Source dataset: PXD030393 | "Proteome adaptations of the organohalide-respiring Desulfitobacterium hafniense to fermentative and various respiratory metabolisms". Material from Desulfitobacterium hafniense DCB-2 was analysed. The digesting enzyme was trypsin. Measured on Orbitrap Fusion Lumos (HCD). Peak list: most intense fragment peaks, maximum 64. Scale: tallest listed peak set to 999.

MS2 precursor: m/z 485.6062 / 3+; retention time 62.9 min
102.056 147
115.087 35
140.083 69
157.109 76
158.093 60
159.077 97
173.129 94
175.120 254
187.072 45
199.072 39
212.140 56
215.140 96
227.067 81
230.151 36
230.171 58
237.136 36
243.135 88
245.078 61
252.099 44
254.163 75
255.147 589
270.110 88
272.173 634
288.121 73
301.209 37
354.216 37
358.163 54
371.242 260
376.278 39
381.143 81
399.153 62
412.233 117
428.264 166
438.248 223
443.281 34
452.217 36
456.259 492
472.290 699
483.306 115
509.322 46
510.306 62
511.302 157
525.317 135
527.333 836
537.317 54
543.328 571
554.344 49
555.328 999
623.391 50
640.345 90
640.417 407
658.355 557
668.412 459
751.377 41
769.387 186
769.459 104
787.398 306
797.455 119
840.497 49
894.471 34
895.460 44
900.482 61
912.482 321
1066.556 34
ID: RPTTVLEDATVPR [high]
Modified residues: none | Molecular formula: C62H107N19O21 | Precursor error: +5.4 ppm | Share of listed intensity explained: 87% | Precursor neutral mass: 1453.797 Da | Order not fixed by the main ion series: R1-P2
Peaks accounted for:
102.056	immonium E
157.109	y1-H2O
158.093	y1-NH3
159.077	internal DA-CO
175.120	y1
187.072	internal DA
215.140	internal LE-CO
227.067	internal ED-H2O
237.136	b2-NH3
243.135	internal LE
245.078	internal ED
254.163	b2
255.147	y2-NH3
270.110	internal DAT-H2O
272.173	y2
288.121	internal DAT
354.216	y3-NH3
358.163	internal LED
371.242	y3
428.264	a4
438.248	b4-H2O
456.259	b4
472.290	y4
525.317	y5-H2O
527.333	a5
537.317	b5-H2O
543.328	y5
555.328	b5
640.345	y6-H2O
640.417	a6
658.355	y6
668.412	b6
769.387	y7-H2O
769.459	a7
787.398	y7
797.455	b7
894.471	b8-H2O
895.460	b8-NH3
900.482	y8
912.482	b8
1066.556	b10-H2O